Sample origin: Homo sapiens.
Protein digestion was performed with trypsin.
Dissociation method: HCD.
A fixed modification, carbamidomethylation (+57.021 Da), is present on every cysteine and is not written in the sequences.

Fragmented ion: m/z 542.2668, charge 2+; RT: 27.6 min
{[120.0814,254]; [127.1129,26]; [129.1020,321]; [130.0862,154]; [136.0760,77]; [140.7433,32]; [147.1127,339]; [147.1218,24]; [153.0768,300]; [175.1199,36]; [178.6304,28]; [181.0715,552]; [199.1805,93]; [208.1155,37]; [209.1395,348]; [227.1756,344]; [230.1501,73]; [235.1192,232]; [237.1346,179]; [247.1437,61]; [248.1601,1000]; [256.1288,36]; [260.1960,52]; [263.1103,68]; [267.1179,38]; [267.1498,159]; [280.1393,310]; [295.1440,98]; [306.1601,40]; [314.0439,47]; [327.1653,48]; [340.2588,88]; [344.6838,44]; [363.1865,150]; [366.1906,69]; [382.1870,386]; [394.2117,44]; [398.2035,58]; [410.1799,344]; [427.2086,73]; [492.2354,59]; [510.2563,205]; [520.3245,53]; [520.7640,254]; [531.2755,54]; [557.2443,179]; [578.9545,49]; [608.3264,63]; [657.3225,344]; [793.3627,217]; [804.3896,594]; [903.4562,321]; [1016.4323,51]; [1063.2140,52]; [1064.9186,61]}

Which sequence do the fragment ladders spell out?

Precursor (2+) at m/z 542.2668: neutral mass 1082.519 Da.

y series, reading in from the C-terminus, initial value water plus a proton (19.018):
y1 147.1127: +128.0949 = K
y2 248.1601: +101.0474 = T
y3 363.1865: +115.0264 = D
y4 510.2563: +147.0698 = F
y5 657.3225: +147.0662 = F
y6 804.3896: +147.0671 = F
y7 903.4562: +99.0666 = V
Step from the final y ion to the whole peptide (MH+): 180.07 = H with the terminal +43.01

b ions, from the N-terminus, starting at a proton (1.007):
b1 181.0715: +180.0642 = H with the terminal +43.01
b2 280.1393: +99.0678 = V
b3 427.2086: +147.0693 = F

So the match is [Carbamyl]-HVFFFDTK, and its mass works out to 1082.519 Da.

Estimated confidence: confident
Peak annotations: y1 +K (147.1127) | y2 +T (248.1601) | y3 +D (363.1865) | y4 +F (510.2563) | y5 +F (657.3225) | y6 +F (804.3896) | y7 +V (903.4562) | b1 +[Carbamyl]-H (181.0715) | b2 +V (280.1393) | b3 +F (427.2086) | y1-H2O (129.1020) | y1-NH3 (130.0862) | y2-H2O (230.1501) | a1 (153.0768) | internal-VF (247.1437) | internal-FF-CO (267.1498) | internal-FF (295.1440) | internal-VFF (394.2117) | imm F (120.0814)